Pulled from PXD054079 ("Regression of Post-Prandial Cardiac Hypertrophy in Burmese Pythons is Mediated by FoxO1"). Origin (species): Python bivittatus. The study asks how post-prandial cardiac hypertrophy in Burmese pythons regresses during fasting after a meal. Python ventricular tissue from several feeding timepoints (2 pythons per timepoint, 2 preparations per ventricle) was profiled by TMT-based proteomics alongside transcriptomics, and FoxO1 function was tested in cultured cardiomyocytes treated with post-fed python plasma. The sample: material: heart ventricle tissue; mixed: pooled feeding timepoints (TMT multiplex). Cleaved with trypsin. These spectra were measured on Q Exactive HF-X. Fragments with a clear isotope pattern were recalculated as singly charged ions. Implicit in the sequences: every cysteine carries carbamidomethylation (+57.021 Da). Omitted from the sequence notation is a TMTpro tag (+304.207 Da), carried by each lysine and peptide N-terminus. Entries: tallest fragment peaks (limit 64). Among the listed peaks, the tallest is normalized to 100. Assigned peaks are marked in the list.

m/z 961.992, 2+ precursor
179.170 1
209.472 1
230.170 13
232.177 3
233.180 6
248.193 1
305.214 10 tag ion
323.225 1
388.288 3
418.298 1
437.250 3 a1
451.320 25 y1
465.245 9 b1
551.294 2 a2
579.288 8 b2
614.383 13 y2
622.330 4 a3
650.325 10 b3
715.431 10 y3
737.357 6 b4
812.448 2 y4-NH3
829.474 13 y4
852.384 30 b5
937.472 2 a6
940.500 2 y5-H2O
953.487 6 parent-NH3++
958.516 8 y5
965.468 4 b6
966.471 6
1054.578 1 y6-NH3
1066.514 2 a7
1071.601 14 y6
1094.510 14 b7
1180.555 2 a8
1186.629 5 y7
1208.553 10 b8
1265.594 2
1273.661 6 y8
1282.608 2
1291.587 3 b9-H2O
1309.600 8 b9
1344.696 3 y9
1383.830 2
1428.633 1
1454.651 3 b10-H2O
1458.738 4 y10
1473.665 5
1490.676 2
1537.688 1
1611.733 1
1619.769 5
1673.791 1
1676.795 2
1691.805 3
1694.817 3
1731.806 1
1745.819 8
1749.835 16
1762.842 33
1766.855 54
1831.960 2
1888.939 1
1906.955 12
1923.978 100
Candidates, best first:
1. CNASDLENTYK (99%)
Modified residues: only the fixed ones; Elemental formula: C69[13C]14H133N17[15N]4O28S; Monoisotopic mass: 1921.9701 Da; Bond coverage: 10 of 10; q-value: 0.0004; Protein: CapZ-interacting protein (RCSD1, A0A9F2R2B1); Observed mass: 1921.969 Da; Order not shown by the fragments: none